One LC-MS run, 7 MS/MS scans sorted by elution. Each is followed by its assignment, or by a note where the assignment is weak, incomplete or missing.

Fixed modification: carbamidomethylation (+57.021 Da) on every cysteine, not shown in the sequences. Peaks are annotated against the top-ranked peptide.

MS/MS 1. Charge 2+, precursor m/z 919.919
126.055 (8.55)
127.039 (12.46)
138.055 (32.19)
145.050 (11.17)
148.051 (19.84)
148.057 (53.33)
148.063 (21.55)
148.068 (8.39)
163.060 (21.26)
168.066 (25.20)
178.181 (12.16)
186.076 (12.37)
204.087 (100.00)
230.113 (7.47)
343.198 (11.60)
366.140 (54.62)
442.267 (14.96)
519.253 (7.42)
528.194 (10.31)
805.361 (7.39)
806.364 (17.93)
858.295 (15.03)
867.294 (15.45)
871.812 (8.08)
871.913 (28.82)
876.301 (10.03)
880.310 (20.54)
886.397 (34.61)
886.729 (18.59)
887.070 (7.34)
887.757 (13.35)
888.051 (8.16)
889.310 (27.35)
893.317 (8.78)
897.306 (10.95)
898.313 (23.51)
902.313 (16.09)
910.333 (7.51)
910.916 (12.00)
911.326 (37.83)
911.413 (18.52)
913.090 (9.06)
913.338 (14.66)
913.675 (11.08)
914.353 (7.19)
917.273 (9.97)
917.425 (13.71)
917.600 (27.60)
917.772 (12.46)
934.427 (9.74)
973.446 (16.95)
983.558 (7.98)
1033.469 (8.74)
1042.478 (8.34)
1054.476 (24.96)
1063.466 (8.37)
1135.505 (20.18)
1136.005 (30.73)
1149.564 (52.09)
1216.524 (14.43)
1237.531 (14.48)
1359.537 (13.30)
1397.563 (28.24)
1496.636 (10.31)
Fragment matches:
y4+ 519.253
y7+ +GTE 806.364
y8+ +Q 934.427
y9+ +E 1063.466
y11+ +SS 1237.531
y12+ +C 1397.563
y13+ +V 1496.636
y14++ +L 805.361
b2+ +TQ 230.113
b3+ +L 343.198
b4+ +V 442.267
b9+ 1033.469
parent-H2O++ 910.916
parent-H2O++ M+1 911.413
Possible sequences: {"TQLVCSSEQGTESEQR": "90%"}
Modified residues: only the fixed ones | Taxon: Mus musculus | Residues the ladder does not order: T1-Q2, G10-E12, S13-R16

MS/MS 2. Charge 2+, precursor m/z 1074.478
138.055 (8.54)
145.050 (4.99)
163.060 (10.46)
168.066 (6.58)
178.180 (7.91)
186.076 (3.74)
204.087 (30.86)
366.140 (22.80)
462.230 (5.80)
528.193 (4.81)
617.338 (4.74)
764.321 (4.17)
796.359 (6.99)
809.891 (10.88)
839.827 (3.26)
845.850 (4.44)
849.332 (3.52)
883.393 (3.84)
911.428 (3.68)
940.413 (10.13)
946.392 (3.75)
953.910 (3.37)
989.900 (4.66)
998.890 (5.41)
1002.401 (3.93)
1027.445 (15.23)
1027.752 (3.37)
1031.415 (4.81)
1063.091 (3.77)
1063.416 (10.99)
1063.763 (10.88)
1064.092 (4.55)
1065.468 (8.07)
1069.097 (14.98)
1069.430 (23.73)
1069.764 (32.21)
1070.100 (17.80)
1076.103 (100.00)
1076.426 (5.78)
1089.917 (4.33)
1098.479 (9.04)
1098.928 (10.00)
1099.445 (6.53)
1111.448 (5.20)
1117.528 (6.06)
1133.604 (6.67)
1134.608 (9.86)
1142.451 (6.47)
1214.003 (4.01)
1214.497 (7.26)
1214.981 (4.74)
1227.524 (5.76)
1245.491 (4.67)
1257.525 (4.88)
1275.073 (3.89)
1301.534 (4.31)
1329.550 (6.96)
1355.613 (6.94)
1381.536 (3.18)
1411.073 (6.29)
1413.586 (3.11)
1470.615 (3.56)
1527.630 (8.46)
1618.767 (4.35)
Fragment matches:
y7+ 617.338
y12+ 1117.528
b9+ 1031.415
parent-H2O++ 1065.468
Possible sequences: {"IEEEGSEQEGGQEEGAGGLSR": "60%"}
Probable second peptide in the scan: GGSGGSHGGGSGFGGESGGSYGGGEEASGSGGGYGGGSGK/3 at m/z 1075.11, with y6+ 462.230, y10+ 796.359, y11+ 883.393, y12+ 940.413, b13+ 1002.401, y13+ 1027.445, y14+ 1098.479, y15+ 1227.524, b16+ 1245.491, y17+ 1413.586, y18+ 1470.615, y19+ 1527.630

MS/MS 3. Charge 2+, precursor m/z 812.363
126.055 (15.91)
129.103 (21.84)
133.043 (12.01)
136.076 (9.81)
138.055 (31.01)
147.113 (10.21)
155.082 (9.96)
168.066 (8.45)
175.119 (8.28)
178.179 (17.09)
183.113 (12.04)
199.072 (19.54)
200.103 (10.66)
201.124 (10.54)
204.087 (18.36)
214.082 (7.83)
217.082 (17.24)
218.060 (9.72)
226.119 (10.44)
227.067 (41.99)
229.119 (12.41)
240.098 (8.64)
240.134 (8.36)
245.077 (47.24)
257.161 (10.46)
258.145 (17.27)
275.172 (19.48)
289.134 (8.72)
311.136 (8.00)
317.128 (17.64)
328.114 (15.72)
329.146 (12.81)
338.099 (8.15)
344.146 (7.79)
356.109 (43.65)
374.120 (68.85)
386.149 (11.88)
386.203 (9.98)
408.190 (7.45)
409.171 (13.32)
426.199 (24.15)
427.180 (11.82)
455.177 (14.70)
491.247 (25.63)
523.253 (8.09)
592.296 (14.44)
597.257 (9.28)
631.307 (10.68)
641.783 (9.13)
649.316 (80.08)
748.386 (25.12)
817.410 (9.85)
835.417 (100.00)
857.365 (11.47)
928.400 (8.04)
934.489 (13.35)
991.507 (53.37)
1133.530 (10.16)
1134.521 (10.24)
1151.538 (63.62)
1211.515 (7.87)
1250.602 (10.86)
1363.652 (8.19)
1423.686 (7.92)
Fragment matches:
y1+ +K 147.113
y2+ +Q 275.172
y4+ +SE 491.247
y5+ +T 592.296
y6+ +G 649.316
y7+ +V 748.386
y8+ +S 835.417
y9+ +V 934.489
y10+ +G 991.507
y11+ +C 1151.538
y12+ +V 1250.602
b2+ +ED 245.077
b3+ +E 374.120
y1-H2O+ 129.103
y2-H2O+ 257.161
y2-NH3+ 258.145
y3-H2O+ 386.203
y6-H2O+ 631.307
y8-H2O+ 817.410
y11-H2O+ 1133.530
y11-NH3+ 1134.521
b2-H2O+ 227.067
b3-H2O+ 356.109
b4-H2O+ 455.177
a2+ 217.082
internal EV-CO 201.124
internal CG 218.060
internal EV 229.119
internal VCG 317.128
internal DEV 344.146
C(cam) immonium 133.043
Possible sequences: {"EDEVCGVSVGTSEQK": "99%"}
Modified residues: only the fixed ones | Taxon: Mus musculus | Residues the ladder does not order: E1-D2, S12-E13

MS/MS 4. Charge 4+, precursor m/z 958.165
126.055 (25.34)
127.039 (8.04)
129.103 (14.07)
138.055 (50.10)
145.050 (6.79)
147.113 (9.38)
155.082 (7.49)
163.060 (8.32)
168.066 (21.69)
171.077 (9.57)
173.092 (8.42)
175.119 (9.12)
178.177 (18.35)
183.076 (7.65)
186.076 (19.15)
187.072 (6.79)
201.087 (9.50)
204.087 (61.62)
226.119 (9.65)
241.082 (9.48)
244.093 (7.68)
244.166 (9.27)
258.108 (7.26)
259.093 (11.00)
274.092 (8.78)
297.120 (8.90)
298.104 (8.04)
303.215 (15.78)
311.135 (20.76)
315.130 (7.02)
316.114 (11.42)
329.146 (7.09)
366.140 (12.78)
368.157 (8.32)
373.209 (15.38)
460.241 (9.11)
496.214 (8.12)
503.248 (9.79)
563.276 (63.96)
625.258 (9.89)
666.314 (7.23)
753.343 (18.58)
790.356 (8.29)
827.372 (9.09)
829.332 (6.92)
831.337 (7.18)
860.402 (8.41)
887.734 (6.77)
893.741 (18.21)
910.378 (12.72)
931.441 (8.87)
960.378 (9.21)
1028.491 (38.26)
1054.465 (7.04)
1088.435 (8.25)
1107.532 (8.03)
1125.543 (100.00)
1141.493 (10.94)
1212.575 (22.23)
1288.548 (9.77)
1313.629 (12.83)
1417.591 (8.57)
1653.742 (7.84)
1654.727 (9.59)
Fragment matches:
y1+ +K 147.113
y3+ +PE 373.209
y4+ +S 460.241
y8+ 860.402
y9+ +A 931.441
y10+ +P 1028.491
y11+ +P 1125.543
y11++ 563.276
y12+ +S 1212.575
y13+ +T 1313.629
b2+ +EA 201.087
b3+ +Q 329.146
b8+ 829.332
y1-H2O+ 129.103
y11-H2O+ 1107.532
b2-H2O+ 183.076
b3-H2O+ 311.135
b4-H2O+ 368.157
b5-H2O+ 496.214
b6-H2O+ 625.258
a2+ 173.092
internal EG 187.072
internal EE-H2O 241.082
internal QE 258.108
internal EE 259.093
internal GQE-H2O 297.120
internal EGE-H2O 298.104
internal GQE 315.130
internal EGE 316.114
Possible sequences: {"EAQGQEGEEAEEGEEKEEEEGAAATSPPAEEAASPEK": "90%"}
Modified residues: none | Taxon: Mus musculus | Residues the ladder does not order: E1-A2, G4-E8, E9-A24, E30-A33, P35-E36

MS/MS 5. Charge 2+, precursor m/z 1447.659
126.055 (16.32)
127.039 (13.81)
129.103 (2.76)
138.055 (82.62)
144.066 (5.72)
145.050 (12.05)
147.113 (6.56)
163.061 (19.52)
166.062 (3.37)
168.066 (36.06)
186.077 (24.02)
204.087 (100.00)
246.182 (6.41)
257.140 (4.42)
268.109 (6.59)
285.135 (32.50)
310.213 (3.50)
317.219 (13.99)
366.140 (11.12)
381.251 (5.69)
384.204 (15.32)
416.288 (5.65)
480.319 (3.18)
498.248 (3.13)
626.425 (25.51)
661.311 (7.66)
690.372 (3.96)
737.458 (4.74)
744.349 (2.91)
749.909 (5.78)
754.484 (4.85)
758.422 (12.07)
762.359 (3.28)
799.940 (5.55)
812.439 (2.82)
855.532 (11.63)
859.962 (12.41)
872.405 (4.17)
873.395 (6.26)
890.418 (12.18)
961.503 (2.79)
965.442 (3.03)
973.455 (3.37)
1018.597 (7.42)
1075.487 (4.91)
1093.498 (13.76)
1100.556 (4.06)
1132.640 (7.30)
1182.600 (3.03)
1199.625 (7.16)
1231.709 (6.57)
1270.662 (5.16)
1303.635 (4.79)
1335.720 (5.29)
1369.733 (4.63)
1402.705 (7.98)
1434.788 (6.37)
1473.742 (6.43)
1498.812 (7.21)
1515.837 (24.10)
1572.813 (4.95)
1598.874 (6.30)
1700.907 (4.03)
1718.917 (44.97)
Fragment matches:
y1+ +K 147.113
y2+ +V 246.182
y7+ 762.359
y12+ 1303.635
y13+ +V 1402.705
y14+ +I 1515.837
y14++ 758.422
y17++ +NYE 961.503
y1-H2O+ 129.103
y14-NH3+ 1498.812
y14-NH3++ 749.909
b19-H2O++ 1093.498
Possible sequences: {"NYM(+15.99)SNPSYNYEIVNRASLACGPMVK": "90%"}
Modified residues: oxidation on M3 | Residues the ladder does not order: N1-Y8, N9-E11, N14-L18, A19-M23

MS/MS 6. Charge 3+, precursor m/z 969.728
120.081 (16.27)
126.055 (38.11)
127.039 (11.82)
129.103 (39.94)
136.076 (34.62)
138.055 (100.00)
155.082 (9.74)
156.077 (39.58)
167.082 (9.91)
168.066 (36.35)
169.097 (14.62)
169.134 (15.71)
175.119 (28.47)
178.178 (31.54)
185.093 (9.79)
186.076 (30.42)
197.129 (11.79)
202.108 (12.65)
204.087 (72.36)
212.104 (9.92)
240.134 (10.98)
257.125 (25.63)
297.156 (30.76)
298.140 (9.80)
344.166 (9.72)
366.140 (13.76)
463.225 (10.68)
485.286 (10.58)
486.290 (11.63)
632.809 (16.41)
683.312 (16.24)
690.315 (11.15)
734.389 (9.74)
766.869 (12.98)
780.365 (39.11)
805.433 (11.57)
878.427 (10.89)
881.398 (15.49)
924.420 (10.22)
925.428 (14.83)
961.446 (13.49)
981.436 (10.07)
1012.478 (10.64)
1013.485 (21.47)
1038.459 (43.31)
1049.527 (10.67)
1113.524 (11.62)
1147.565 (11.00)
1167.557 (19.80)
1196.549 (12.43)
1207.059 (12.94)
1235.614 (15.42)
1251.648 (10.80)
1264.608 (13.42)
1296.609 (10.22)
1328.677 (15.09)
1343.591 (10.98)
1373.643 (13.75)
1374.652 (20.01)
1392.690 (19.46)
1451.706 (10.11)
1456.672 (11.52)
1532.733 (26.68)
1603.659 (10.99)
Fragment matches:
y1+ +R 175.119
y7+ 878.427
y8+ +C 1038.459
y13+ 1603.659
F immonium 120.081
Possible sequences: {"EMEAAGEAGADGGASPDSEHCGPELCFR": "60%"}

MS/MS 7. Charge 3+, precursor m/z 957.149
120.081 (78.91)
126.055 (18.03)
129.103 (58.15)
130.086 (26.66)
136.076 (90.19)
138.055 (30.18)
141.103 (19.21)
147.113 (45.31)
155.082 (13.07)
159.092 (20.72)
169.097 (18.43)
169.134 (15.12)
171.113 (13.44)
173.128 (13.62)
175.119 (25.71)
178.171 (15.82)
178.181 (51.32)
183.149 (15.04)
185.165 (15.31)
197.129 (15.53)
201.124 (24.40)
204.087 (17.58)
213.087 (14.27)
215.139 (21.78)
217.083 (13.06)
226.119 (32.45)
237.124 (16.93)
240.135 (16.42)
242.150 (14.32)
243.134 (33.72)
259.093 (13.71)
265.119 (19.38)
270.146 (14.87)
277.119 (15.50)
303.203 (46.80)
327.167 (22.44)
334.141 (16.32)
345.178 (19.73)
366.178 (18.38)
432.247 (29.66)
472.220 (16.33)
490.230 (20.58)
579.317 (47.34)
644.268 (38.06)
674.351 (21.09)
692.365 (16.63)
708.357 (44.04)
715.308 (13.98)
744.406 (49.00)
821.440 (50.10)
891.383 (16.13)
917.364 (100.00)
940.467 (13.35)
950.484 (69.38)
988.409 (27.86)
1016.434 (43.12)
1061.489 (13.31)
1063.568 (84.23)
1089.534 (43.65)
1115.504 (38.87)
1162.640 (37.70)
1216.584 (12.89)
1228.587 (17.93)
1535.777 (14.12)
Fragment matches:
y1+ +K 147.113
y3+ +GV 303.203
y4+ +E 432.247
y5+ +F 579.317
y6+ +E 708.357
y7+ +L 821.440
y8+ +E 950.484
y9+ +L 1063.568
y10+ +V 1162.640
y20++ 1089.534
b4+ 345.178
b7+ +YIA 692.365
y1-H2O+ 129.103
y1-NH3+ 130.086
b3-H2O+ 226.119
b4-H2O+ 327.167
b5-H2O+ 490.230
b7-H2O+ 674.351
internal AP-CO 141.103
internal PG 155.082
internal AP 169.097
internal VT-CO 173.128
internal VT 201.124
internal LE-CO 215.139
internal TY-CO 237.124
internal LE 243.134
internal TY 265.119
internal EF 277.119
internal FEG 334.141
internal PPGN 366.178
internal PPGNYD 644.268
F immonium 120.081
Y immonium 136.076
Possible sequences: {"GSVTYIAPPGNYDASDVVLELEFEGVK": "90%"}
Modified residues: none | Taxon: Mus musculus | Residues the ladder does not order: G1-T4, Y5-A7, P8-V17, G25-V26

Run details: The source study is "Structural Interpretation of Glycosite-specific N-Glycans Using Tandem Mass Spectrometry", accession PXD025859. The study develops StrucGP, an algorithm for interpreting site-specific N-glycan structures on intact glycopeptides from tandem mass spectra. Intact glycopeptides from mouse brain, Drosophila cells and a mixture of four standard glycoproteins were analysed, using different combinations of desalting and enrichment columns and exoglycosidase digestions (sialidase, fucosidase, hexosaminidase, galactosidase) to validate the structure assignments. Sample conditions: organism: Mus musculus; material: brain; treatment: hexosaminidase. The protease used was trypsin. These are HCD spectra acquired on Orbitrap Fusion Lumos.